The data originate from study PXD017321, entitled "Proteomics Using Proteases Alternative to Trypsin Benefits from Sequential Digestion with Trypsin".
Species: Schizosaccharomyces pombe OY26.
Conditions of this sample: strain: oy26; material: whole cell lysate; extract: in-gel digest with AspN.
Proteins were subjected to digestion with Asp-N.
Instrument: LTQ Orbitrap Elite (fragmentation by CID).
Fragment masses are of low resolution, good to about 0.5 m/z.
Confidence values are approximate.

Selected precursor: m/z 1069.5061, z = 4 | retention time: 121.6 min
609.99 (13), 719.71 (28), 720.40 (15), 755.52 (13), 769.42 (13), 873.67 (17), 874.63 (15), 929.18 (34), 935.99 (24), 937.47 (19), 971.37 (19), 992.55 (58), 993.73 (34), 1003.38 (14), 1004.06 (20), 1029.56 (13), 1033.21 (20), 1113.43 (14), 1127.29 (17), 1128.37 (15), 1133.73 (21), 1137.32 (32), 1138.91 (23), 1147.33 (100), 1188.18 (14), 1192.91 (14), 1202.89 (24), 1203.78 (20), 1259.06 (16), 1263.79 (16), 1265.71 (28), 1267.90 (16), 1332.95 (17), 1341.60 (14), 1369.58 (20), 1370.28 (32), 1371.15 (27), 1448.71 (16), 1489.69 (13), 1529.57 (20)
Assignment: DDDHPSHFGPLYGVGFELWTMQPNIRFSNIYVGHSIE
Estimated confidence: fairly high
Modified residues: none
Formula: C196H276N50O57S
Calculated mass: 4273.9956 Da
Error: -0.1 ppm
Intensity explained: 32%
Bonds covered: 9 of 36
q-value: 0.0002
Source protein: Calnexin homolog (cal1, P36581)
Residues the ladder does not order: D1-L11, Y12-G13, W19-M21, P23-E37
Fragment ions: b11++ (609.99), b13++ (719.71), b14++ (769.42), y15++ (873.67), b17++ (935.99), y16++ (937.47), b18++ (992.55), b20-H2O++ (1127.29), y11 or b22++ (1265.71), y21++ (1267.90), y22++ (1341.60), y23++ (1369.58), y26++ (1529.57)